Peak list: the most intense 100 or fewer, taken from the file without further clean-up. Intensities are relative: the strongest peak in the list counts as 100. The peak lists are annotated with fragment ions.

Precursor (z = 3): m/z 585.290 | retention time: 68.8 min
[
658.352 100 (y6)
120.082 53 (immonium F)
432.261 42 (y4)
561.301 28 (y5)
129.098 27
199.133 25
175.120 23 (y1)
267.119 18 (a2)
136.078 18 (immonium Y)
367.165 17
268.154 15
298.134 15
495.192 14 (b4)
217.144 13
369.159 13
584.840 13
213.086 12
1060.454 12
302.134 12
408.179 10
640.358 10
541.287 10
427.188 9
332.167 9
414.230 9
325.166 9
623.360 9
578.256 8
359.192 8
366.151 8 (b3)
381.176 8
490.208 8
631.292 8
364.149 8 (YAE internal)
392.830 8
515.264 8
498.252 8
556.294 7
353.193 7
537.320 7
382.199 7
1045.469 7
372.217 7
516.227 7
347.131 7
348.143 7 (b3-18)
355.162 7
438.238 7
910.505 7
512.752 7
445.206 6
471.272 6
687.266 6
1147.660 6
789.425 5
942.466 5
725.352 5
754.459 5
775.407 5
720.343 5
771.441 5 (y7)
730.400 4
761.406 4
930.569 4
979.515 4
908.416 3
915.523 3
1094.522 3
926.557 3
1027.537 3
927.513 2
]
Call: MYAEINGGFIPEGTVR (confidence 0.90)
Matched intensity: 40%
Backbone bonds with an ion: 7 of 15
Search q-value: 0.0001
Species: Corynebacterium glutamicum
Measured neutral mass: 1752.848 Da
Order not fixed by the main ion series: M1-A3, I5-F9, G13-V15

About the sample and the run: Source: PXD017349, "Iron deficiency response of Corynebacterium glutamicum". Organism(s): Corynebacterium glutamicum ATCC 13032. Experimental condition: strain: ATCC 13032; genotype: wild type; material: cells; medium: glucose minimal medium; time: late exponential phase; treatment: regular iron; dose: 36 µM iron. Peptides were generated by digestion with trypsin. What were the spectra measured on? TripleTOF 6600.